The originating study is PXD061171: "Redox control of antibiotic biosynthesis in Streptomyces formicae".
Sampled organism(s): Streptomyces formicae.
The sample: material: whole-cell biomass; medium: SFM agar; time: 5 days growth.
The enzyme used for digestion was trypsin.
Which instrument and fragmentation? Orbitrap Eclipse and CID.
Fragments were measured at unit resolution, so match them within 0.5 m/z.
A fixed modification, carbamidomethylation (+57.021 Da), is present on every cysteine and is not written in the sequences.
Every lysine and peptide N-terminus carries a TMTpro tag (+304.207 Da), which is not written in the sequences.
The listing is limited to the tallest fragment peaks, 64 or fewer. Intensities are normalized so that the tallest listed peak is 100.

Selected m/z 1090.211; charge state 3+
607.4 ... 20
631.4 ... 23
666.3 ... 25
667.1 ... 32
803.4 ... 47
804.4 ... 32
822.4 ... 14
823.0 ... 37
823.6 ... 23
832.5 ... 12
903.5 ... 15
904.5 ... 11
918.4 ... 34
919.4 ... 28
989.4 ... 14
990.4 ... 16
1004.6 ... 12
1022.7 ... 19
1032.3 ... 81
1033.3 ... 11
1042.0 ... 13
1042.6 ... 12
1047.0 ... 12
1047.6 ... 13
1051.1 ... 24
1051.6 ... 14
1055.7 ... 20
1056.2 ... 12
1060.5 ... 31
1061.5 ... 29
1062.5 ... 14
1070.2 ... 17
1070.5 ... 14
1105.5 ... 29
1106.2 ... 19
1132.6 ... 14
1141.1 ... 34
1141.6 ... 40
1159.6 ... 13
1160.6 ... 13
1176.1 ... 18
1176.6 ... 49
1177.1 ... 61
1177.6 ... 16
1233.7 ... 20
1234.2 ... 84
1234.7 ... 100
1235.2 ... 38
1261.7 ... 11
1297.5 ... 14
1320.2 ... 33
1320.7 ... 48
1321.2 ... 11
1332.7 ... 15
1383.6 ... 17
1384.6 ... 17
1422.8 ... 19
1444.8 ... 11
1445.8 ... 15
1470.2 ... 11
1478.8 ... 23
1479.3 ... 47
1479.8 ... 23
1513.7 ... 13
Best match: GTGSPQATQQALQALESHVAAN[Deamidated]GDGFLHGT 85%
Modified residues: deamidation on N22
Molecular formula: C133[13C]7H219N39[15N]2O49
Monoisotopic mass: 3267.6081 Da
Share of listed intensity explained: 28%
Bonds covered: 13 of 29
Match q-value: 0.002
Source protein: Uncharacterized protein (KY5_5377c, A0A291QG26)
Precursor neutral mass: 3267.611 Da
Order not shown by the fragments: G1-S4, P5-Q6, Q10-L12, Q13-E16, S17-H18, G23-D24, G25-T30
Peak annotations: 631.4 y6 | 803.4 y8 | 918.4 y9 | 989.4 y10 | 1060.5 y11 | 1159.6 y12 | 1383.6 y14 | 607.4 b4 | 832.5 b6 | 903.5 b7 | 1004.6 b8 | 1132.6 b9 | 1444.8 b12 | 1055.7 b18^2 | 1105.5 b19^2 | 1176.1 b21^2 | 1233.7 b22^2 | 1320.2 b24^2 | 1042.6 y11-18 | 804.4 y8 iso1 | 904.5 b7 iso1 | 1384.6 y14 iso1